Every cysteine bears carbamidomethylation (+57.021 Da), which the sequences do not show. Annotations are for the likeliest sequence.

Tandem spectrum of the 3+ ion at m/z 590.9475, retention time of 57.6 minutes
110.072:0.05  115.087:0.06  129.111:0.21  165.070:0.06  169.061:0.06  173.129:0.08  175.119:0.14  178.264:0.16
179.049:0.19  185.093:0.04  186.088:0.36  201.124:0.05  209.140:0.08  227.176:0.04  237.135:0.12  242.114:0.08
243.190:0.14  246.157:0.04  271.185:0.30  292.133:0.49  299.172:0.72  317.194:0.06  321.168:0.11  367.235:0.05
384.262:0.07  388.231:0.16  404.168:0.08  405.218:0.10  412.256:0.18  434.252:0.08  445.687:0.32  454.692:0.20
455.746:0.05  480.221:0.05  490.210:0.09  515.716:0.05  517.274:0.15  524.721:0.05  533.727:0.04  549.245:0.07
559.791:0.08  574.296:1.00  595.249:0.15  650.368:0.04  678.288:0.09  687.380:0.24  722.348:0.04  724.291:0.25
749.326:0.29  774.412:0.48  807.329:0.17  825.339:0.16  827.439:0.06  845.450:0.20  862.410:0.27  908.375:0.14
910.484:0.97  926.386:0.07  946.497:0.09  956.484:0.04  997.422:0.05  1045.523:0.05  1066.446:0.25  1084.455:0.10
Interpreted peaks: 175.119 = y1 +R | 246.157 = y2 +A | 317.194 = y3 +A | 388.231 = y4 +A | 517.274 = y5 +E | 574.296 = y6 +G | 687.380 = y7 +L | 774.412 = y8 +S | 845.450 = y9 +A | 946.497 = y10 +T | 237.135 = b2 +HV | 480.221 = b5 +AGD | 595.249 = b6 +D | 724.291 = b7 +E | 825.339 = b8 +T | 926.386 = b9 +T | 997.422 = b10 +A | 1084.455 = b11 +S | 827.439 = y9-H2O | 807.329 = b8-H2O | 404.168 = b8-H2O++ | 908.375 = b9-H2O | 454.692 = b9-H2O++ | 490.210 = b10-H2O++ | 1066.446 = b11-H2O | 533.727 = b11-H2O++ | 209.140 = a2 | 173.129 = int SL-CO | 201.124 = int SL | 110.072 = imm. H
Possible identities:
* HVAGDDETTASLGEAAAR [99%]
PTMs: none; Explained intensity: 45%; Bond coverage: 14 of 17; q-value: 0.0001; Taxon: Rhizobium etli; Measured neutral mass: 1769.821 Da

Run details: Sampled organism(s): Rhizobium etli CFN 42. Sample details: strain: CFN42; material: free-living cells; setting: free-living culture; time: 6 h growth; medium: minimal medium with ammonium chloride and succinate. Protein digestion was performed with trypsin. Instrument and fragmentation method: LTQ, HCD.